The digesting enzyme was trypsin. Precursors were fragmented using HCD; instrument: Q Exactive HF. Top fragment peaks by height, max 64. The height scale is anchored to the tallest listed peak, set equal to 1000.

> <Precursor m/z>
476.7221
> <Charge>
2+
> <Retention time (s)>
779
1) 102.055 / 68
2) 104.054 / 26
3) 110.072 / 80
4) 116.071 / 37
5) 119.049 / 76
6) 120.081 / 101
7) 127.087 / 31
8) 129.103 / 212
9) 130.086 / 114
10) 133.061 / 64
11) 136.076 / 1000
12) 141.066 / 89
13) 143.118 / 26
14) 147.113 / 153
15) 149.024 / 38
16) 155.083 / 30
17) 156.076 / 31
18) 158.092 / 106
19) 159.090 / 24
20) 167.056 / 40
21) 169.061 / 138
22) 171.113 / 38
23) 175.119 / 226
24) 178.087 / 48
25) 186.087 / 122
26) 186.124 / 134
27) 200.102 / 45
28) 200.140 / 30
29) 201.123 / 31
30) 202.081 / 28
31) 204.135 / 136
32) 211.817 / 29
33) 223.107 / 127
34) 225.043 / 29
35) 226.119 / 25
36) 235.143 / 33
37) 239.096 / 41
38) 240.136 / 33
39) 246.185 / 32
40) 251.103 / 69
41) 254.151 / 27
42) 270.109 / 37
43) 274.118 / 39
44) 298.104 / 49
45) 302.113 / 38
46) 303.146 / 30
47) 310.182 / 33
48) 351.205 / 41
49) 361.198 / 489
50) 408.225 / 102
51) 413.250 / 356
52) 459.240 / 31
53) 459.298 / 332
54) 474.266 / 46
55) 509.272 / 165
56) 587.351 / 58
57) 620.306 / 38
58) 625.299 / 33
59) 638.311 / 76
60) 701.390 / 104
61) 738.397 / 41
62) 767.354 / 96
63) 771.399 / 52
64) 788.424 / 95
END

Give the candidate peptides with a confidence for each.
ANEETGFGK, 99%

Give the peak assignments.
102.055 -> imm(E), 120.081 -> imm(F), 129.103 -> y1-H2O, 130.086 -> y1-NH3, 147.113 -> y1, 158.092 -> a2, 169.061 -> b2-NH3, 186.087 -> b2, 186.124 -> y2-H2O, 204.135 -> y2, 298.104 -> b3-NH3, 351.205 -> y3, 408.225 -> y4, 509.272 -> y5, 620.306 -> y6-H2O, 638.311 -> y6, 767.354 -> y7
Likely also present: YSNINNVK (2+, m/z 476.25): 251.103 -> b2, 474.266 -> y4, 587.351 -> y5, 701.390 -> y6, 788.424 -> y7